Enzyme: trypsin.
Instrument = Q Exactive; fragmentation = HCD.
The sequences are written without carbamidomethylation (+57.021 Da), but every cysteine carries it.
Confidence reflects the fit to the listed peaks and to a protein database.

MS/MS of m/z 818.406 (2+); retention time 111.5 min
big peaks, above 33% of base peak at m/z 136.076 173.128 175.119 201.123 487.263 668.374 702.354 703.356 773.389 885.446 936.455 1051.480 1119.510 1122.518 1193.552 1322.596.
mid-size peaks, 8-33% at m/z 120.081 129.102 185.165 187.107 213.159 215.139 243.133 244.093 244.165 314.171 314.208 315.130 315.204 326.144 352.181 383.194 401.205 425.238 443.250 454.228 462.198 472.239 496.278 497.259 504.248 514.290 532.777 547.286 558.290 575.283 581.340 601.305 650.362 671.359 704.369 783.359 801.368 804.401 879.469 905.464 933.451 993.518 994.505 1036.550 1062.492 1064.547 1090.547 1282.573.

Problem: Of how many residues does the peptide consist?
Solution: The peptide is 15 residues long.

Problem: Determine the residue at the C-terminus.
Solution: Arginine, symbol R.

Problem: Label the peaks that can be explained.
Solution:
175.12	y1 +R
487.26	y4 +PTN
601.31	y5 +N
702.35	y6 +T
773.39	y7 +A
936.46	y8 +Y
1051.48	y9 +N[Deamidated]
1122.52	y10 +A
1193.55	y11 +A
1322.60	y12 +E
201.12	b2 +SI
314.21	b3 +I
443.25	b4 +E
514.29	b5 +A
425.24	b4-H2O
496.28	b5-H2O
173.13	a2
215.14	int IE-CO
243.13	int IE
314.17	int IEA
136.08	imm(Y)

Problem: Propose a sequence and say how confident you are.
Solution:
- SIIEAAN[Deamidated]YATNPTNR, probability 0.99